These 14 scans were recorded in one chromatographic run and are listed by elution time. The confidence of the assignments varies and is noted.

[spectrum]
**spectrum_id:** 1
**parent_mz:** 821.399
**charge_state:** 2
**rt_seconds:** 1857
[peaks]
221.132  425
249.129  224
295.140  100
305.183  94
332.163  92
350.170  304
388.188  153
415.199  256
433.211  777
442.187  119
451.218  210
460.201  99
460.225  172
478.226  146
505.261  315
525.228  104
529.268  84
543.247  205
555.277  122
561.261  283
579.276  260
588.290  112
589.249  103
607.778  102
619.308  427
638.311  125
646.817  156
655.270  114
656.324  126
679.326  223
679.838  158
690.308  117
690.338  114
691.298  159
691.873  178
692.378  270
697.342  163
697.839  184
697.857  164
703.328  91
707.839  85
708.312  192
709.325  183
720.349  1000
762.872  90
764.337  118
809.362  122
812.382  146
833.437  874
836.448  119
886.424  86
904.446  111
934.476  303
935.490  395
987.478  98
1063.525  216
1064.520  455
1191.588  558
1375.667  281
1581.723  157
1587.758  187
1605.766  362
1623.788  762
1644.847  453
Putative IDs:
  TFTTQETITNAESAK: high, 99%
Mods: none
Precursor neutral mass: 1640.783 Da
Peak annotations:
720.349  y7
833.437  y8
433.211  b4-H2O
1191.588  y11
619.308  y6
221.132  a2
505.261  y5
350.170  b3
934.476  y9
561.261  b5-H2O
1375.667  y13-H2O
579.276  b5
1063.525  y10
451.218  b4
708.312  b6
697.839  y13++ iso1
697.342  y13++
691.298  b6-NH3
646.817  y12++
812.382  precursor-H2O++
478.226  FTTQ internal
638.311  y12-NH3++
809.362  b7
690.308  b6-H2O
904.446  b8-H2O
460.201  TTQE internal
305.183  y3
332.163  b3-H2O
703.328  y7-NH3

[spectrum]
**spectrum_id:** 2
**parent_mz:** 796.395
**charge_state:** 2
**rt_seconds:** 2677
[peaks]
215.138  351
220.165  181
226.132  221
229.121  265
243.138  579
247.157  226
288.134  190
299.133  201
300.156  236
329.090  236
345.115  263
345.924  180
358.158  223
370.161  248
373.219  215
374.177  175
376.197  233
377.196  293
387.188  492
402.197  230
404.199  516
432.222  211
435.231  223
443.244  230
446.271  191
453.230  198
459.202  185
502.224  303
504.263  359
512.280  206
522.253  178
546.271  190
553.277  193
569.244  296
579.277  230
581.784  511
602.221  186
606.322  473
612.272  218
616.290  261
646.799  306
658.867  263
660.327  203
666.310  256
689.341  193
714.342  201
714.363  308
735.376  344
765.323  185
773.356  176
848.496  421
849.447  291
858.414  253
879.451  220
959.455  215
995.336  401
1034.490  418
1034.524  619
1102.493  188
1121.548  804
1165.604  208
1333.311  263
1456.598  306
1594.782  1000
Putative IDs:
  ELVESGELENTFPK: fairly high, 90%
Mods: none
Precursor neutral mass: 1590.775 Da
Peak annotations:
1121.548  y10
1034.524  y9
243.138  b2
606.322  y5
215.138  a2
735.376  y6
453.230  b4-H2O

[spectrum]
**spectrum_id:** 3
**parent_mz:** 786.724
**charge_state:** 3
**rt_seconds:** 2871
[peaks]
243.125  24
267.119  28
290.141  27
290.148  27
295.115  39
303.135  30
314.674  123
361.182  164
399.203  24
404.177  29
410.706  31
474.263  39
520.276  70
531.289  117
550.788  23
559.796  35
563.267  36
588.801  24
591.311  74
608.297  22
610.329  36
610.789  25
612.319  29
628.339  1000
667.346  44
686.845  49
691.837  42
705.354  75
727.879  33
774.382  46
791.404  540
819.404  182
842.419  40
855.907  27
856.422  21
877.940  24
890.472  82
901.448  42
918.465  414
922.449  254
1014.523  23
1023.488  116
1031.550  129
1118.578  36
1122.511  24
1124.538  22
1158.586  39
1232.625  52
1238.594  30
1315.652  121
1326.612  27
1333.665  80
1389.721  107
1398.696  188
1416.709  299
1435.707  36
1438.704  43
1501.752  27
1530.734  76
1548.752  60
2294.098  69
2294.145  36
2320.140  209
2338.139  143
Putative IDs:
  KDLYANNVLSGGTTM[+15.9949]YPGIGDR: fairly high, 85%
Mods: oxidation on M15
Precursor neutral mass: 2357.150 Da
Peak annotations:
791.404  a7
918.465  b8
1416.709  b14-H2O
819.404  b7
1031.550  b9
1315.652  b13-H2O
890.472  a8
1333.665  b13
705.354  b6
591.311  b5
520.276  b4
1232.625  b12
667.346  b13++
901.448  b8-NH3
1158.586  b11-NH3
1118.578  b10
559.796  b10++
290.148  y2
1014.523  b9-NH3
550.788  b10-H2O++
608.297  b12-NH3++

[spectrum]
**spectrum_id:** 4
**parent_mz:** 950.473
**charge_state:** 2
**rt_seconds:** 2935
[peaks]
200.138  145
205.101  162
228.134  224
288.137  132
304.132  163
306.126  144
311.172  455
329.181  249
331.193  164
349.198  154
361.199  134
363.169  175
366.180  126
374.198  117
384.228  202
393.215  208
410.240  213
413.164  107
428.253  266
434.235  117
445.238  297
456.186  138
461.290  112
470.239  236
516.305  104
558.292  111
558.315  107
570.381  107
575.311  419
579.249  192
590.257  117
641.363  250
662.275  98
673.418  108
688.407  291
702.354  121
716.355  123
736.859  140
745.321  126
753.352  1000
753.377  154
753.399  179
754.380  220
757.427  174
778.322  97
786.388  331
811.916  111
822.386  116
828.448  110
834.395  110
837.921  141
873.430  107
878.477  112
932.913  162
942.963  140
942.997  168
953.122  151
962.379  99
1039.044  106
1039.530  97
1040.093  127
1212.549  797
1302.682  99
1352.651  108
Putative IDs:
  NITVFLSDASVPGEGEHK: fairly high, 90%
Mods: none
Precursor neutral mass: 1898.931 Da
Peak annotations:
753.352  y7
1212.549  y12
311.172  b3-H2O
575.311  b5
786.388  y15++
688.407  b6
428.253  b4
329.181  b3
470.239  y4
228.134  b2
410.240  b4-H2O
757.427  b7-H2O
200.138  a2
736.859  y14++
558.292  b5-NH3
834.395  y8-H2O
873.430  b8-NH3

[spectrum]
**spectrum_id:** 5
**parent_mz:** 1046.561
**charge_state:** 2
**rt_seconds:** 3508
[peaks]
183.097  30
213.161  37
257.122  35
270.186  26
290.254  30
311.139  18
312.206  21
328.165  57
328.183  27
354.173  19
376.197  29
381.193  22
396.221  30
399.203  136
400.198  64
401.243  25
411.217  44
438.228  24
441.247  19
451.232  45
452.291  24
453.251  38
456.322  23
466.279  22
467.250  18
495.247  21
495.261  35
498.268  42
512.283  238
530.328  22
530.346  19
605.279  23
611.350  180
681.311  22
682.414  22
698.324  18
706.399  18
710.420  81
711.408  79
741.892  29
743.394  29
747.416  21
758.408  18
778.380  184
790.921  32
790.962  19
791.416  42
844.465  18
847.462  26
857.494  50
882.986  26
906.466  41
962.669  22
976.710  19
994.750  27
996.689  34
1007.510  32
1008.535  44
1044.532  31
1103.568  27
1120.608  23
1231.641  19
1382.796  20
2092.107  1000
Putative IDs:
  GAQAAIVVFDITKPETFER: high, 99%
Mods: none
Precursor neutral mass: 2091.107 Da
Peak annotations:
2092.107  precursor
512.283  b6
778.380  y6
611.350  b7
399.203  b5
710.420  b8
328.165  b4
857.494  b9
451.232  y3
906.466  y7
257.122  b3
495.261  b6-NH3
790.921  y13++
1007.510  y8
1103.568  y9-NH3
882.986  y15++
847.462  y14++
1120.608  y9
381.193  b5-H2O
681.311  y5
706.399  b14++
311.139  b4-NH3

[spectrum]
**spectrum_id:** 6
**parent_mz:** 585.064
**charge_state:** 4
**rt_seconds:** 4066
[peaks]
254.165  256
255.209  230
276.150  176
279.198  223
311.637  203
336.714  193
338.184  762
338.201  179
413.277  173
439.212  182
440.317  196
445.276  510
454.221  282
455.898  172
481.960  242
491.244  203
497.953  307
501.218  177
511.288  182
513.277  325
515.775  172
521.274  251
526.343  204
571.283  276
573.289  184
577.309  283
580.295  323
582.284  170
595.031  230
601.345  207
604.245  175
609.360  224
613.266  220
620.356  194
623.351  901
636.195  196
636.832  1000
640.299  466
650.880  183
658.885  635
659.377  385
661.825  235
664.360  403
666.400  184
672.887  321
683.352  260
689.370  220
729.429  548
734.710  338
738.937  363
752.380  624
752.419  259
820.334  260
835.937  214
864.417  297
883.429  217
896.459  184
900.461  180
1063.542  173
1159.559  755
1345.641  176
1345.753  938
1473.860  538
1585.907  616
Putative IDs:
  RPWILASLHNGVIQLWDYR: fairly high, 90%
Mods: none
Precursor neutral mass: 2336.227 Da
Peak annotations:
623.351  b11++
338.184  y2
752.380  y5
1585.907  b14
729.429  b13++
672.887  b12++
254.165  b2
311.637  y4-NH3++

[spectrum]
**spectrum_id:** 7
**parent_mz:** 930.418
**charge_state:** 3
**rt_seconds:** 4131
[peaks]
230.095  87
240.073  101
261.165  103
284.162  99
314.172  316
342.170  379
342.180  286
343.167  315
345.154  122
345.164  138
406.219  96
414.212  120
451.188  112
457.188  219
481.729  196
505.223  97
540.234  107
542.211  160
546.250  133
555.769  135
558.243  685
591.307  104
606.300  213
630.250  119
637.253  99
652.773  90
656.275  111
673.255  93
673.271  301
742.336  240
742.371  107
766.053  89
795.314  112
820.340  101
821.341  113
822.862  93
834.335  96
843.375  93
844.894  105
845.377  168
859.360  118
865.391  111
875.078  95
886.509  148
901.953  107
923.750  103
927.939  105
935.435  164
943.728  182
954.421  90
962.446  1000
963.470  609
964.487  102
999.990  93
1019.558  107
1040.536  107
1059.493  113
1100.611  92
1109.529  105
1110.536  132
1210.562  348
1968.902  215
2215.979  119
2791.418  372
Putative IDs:
  [+42.0106]-ADLDTDFTSGDAGASLTFPMQC[+57.0215]SALR: fairly high, 90%
Mods: acetylation on the N-terminus and carbamidomethylation on C22
Precursor neutral mass: 2788.232 Da
Peak annotations:
962.446  y8
558.243  b5
342.170  b3
1210.562  y10
314.172  a3
673.271  b6
457.188  b4
606.300  y5
481.729  y8++
546.250  y9-H2O++
1110.536  y9 iso1
865.391  y7
540.234  b5-H2O
1109.529  y9
820.340  b7

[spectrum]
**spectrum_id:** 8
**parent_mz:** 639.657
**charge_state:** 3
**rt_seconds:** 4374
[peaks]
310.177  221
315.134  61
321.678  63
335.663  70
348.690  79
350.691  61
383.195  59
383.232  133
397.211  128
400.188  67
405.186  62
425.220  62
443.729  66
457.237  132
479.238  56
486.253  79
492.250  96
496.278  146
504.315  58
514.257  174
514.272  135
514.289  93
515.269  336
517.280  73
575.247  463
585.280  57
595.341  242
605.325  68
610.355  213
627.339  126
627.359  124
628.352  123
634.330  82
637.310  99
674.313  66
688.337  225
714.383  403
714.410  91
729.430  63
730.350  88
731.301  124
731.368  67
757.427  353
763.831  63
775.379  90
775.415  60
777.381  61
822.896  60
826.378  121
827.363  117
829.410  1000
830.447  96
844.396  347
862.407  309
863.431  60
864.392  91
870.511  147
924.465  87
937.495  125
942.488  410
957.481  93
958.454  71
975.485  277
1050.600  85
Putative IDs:
  MKADEISSLLDSLGFYK: high, 99%
Mods: none
Precursor neutral mass: 1915.949 Da
Peak annotations:
829.410  y7
575.247  b5
942.488  y8
714.383  y6
844.396  b8-H2O
862.407  b8
975.485  b9
688.337  b6
310.177  y2
514.272  y4
457.237  y3
627.359  y5
637.310  b12-NH3++
957.481  b9-H2O
775.379  b7
924.465  y8-H2O
348.690  y6-H2O++
958.454  b9-NH3
335.663  b6-H2O++
479.238  b9-H2O++

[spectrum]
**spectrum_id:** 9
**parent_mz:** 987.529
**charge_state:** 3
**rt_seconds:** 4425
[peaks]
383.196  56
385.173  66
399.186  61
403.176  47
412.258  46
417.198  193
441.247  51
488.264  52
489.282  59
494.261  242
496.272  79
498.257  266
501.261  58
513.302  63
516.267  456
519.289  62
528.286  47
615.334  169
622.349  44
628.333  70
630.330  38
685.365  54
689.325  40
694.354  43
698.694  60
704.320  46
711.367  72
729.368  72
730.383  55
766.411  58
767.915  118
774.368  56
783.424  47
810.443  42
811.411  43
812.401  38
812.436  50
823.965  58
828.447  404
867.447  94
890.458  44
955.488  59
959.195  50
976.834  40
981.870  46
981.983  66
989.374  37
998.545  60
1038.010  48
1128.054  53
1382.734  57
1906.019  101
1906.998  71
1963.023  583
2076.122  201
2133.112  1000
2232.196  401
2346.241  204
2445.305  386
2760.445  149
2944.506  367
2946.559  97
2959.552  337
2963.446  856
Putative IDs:
  SITDVVNVGIGGSDLGPLMVTEALKPYSK: fairly high, 90%
Mods: none
Precursor neutral mass: 2959.565 Da
Peak annotations:
2133.112  y21
1963.023  y19
516.267  b5
828.447  b8
2232.196  y22
2445.305  y24
498.257  b5-H2O
494.261  y4
2346.241  y23
2076.122  y20
417.198  b4
615.334  b6
2760.445  y27
711.367  b7-H2O
1906.998  b20-H2O
399.186  b4-H2O
998.545  b10
823.965  y15++
412.258  VVNV internal
810.443  b8-H2O

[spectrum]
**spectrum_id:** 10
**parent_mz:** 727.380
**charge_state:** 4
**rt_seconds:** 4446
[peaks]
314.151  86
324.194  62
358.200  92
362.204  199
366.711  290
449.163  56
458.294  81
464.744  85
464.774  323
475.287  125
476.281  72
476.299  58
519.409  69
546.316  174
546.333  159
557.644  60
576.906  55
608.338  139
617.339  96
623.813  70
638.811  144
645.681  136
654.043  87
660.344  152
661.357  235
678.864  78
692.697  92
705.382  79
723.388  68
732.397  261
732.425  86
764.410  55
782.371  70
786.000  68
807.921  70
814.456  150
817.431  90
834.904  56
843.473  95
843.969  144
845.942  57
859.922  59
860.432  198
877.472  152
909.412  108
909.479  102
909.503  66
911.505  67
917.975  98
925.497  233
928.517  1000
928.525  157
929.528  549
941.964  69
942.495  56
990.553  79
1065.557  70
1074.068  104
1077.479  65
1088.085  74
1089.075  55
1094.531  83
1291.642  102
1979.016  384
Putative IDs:
  FIADNVKDWSKVVLAYEPVWAIGTGK: fairly high, 90%
Mods: none
Precursor neutral mass: 2905.491 Da
Peak annotations:
1979.016  b17
464.774  y9++
366.711  y7++
732.397  y7
925.497  b16++
362.204  y4
546.333  y6
928.525  y9
660.344  b6
814.456  y8-NH3
843.969  b15++
475.287  y5
1291.642  y12
617.339  b16+++
692.697  b18+++
1088.085  b19++
911.505  y9-NH3
909.503  y17++

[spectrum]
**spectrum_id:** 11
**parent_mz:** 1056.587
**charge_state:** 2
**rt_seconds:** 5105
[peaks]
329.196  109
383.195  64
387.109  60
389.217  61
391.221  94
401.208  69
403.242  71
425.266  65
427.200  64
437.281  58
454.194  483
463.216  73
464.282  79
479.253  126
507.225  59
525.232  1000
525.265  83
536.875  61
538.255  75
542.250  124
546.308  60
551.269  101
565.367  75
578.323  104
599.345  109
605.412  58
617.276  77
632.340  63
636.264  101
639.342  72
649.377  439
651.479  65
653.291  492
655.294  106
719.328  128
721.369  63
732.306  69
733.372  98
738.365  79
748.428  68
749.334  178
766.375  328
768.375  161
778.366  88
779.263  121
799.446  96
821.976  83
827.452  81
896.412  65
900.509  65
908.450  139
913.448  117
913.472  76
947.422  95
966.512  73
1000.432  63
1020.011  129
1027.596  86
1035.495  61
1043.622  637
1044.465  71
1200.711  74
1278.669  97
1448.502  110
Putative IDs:
  [-17.0265]-QVENAKLFGVPVVVAVNAFK: fairly high, 90%
Mods: cyclisation to pyroglutamate on the N-terminus
Precursor neutral mass: 2111.159 Da
Peak annotations:
525.232  b5
1043.622  y10
454.194  b4
649.377  y6
479.253  y4
578.323  y5
913.472  b8
565.367  PVVVAV internal
748.428  y7
632.340  y6-NH3
507.225  b5-H2O

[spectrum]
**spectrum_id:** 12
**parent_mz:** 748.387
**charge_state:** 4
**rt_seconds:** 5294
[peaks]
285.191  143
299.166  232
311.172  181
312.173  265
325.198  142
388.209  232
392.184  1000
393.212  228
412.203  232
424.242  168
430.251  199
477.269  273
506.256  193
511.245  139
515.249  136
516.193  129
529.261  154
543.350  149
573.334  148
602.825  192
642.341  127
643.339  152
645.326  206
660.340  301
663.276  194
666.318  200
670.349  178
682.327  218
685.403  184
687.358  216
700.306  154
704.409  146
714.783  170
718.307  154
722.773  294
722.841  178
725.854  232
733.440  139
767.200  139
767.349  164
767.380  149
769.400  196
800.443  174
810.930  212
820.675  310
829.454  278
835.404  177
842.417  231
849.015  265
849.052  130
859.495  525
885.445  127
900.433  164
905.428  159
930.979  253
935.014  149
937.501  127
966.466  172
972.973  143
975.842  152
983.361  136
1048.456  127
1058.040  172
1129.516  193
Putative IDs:
  LYDIILQSLAELSSLQGLEEDHTFQK: low, 60%
Precursor neutral mass: 2989.519 Da
Peak annotations:
392.184  b3
859.495  b7
660.340  y5
666.318  y11++
506.256  y4-NH3
1129.516  y9-NH3
966.466  y17++
511.245  y13+++
642.341  y5-H2O

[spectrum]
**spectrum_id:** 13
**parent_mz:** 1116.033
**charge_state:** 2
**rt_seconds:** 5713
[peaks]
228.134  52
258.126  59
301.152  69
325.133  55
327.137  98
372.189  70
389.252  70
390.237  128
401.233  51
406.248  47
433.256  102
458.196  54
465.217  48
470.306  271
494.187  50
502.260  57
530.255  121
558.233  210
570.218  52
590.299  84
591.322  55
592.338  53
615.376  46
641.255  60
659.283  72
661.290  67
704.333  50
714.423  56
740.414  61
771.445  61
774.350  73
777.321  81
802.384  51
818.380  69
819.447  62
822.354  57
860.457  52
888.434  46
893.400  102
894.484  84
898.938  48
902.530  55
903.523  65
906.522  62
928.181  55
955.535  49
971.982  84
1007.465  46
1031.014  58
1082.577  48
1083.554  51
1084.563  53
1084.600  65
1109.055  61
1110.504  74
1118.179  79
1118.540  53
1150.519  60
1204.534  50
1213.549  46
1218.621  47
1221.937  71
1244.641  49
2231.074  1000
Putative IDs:
  WGDAGATYVVESTGVFTTIEK: fairly high, 90%
Mods: none
Precursor neutral mass: 2230.051 Da
Peak annotations:
558.233  b6
894.484  y8
659.283  b7
819.447  y7-H2O
822.354  b8
1082.577  y10

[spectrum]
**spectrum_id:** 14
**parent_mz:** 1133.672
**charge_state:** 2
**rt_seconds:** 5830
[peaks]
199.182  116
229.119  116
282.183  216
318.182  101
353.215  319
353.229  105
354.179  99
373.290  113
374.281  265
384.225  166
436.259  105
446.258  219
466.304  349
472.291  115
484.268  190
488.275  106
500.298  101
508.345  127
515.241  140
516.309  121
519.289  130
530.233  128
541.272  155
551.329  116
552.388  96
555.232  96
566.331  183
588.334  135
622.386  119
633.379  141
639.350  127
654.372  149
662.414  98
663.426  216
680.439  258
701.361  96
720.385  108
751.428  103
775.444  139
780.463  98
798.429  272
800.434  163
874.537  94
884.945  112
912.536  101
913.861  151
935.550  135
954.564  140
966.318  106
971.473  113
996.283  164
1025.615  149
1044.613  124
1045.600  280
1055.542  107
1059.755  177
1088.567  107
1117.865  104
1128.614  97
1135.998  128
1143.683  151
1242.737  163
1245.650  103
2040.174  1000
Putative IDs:
  IIPAIATTTAAVVGLVC[+57.0215]LELLK: low, 45%
  IIPAIATTTAAVVGLVC[+57.0215]LELIK: low, 45%
I/L variants: identical fragment masses.
Precursor neutral mass: 2265.329 Da
Peak annotations, taking the likeliest candidate:
2040.174  y20
680.439  b7
282.183  IPA internal
1242.737  y11
1143.683  y10
775.444  y6
935.550  b10-H2O
508.345  b5
1044.613  y9
199.182  a2
662.414  b7-H2O

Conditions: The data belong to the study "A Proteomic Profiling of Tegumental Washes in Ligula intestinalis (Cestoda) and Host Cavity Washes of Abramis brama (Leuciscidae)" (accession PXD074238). Experimental condition: extract: PBS wash with protease inhibitors. The proteins were cleaved with trypsin. These spectra were measured on timsTOF Pro.